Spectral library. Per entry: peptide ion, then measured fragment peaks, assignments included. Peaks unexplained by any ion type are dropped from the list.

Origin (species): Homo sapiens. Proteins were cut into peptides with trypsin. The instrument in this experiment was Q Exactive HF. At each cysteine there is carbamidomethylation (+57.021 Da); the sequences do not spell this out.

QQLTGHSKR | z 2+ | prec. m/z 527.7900
BEGIN PEAKS
110.071 [29] <imm H>
175.119 [58] <y1>
240.098 [21] <b2-NH3>
390.245 [16] <y3>
510.265 [16] <b5-H2O>
518.786 [54] <precursor-H2O^2+>
519.278 [100] <precursor-NH3^2+>
584.324 [22] <y5>
685.370 [81] <y6>
798.456 [31] <y7>
END PEAKS
Confidence: firm, 99%

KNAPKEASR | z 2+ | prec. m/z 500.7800
BEGIN PEAKS
175.119 [85] <y1>
243.149 [17] <b2>
316.166 [18] <y3-NH3>
325.683 [17] <b6-H2O^2+>
333.192 [75] <y3>
411.234 [13] <b4>
413.732 [81] <b8^2+>
427.730 [22] <y8-H2O^2+>
436.734 [15] <y8^2+>
491.775 [54] <precursor-H2O^2+>
539.332 [55] <b5>
668.378 [100] <b6>
826.452 [61] <b8>
854.458 [29] <y8-H2O>
872.452 [28] <y8>
END PEAKS
Confidence: firm, 98%

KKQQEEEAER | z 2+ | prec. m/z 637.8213
BEGIN PEAKS
175.119 [33] <y1>
500.720 [18] <y8-H2O^2+>
573.771 [90] <y9^2+>
629.308 [31] <precursor-NH3^2+>
633.288 [25] <y5>
762.330 [34] <y6>
890.380 [68] <y7>
1001.425 [21] <y8-NH3>
1018.438 [100] <y8>
1146.547 [28] <y9>
END PEAKS
Confidence: firm, 99%

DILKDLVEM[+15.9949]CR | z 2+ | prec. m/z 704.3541
BEGIN PEAKS
175.119 [23] <y1>
201.124 [100] <a2>
229.119 [96] <b2>
242.185 [24] <internal LK>
357.212 [12] <internal LKD>
470.300 [12] <b4>
482.190 [12] <y3>
501.752 [11] <y8-CH4SO^2+>
533.752 [23] <y8^2+>
558.298 [13] <y9-CH4SO^2+>
590.293 [14] <y9^2+>
611.226 [42] <y4>
646.301 [18] <y5-CH4SO>
823.367 [17] <y6>
874.406 [91] <y7-CH4SO>
938.409 [90] <y7>
1066.485 [39] <y8>
END PEAKS
Confidence: firm, 99%

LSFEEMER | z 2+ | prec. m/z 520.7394
BEGIN PEAKS
102.055 [10] <imm E>
120.081 [100] <imm F>
173.128 [58] <a2>
175.119 [48] <y1>
201.123 [38] <b2>
435.202 [19] <y3>
564.242 [35] <y4>
693.283 [55] <y5>
840.355 [82] <y6>
927.387 [82] <y7>
END PEAKS
Confidence: firm, 99%